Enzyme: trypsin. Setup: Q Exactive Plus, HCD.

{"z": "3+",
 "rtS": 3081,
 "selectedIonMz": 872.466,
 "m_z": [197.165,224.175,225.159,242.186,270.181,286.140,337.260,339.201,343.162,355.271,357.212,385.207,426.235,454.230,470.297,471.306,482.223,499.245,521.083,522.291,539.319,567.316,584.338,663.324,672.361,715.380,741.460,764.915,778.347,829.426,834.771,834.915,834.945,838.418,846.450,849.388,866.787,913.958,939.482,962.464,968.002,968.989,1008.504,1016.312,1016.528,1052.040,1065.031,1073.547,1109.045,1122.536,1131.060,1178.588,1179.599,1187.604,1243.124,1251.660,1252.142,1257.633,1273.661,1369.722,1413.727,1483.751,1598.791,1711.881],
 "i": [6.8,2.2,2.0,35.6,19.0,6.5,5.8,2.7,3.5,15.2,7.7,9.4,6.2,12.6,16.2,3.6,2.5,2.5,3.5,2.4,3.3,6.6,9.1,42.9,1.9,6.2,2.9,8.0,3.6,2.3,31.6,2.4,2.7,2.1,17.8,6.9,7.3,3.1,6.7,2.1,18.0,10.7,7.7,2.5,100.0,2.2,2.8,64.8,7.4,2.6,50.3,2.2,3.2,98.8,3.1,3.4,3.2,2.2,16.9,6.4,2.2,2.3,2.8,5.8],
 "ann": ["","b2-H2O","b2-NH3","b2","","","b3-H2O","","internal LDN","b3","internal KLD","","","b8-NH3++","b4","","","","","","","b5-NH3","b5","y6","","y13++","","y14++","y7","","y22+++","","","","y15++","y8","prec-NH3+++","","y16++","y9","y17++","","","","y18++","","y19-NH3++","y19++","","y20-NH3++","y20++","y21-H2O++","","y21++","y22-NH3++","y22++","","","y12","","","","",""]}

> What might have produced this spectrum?
IKLDNPGWYVRPTLIADTQAGMR - confident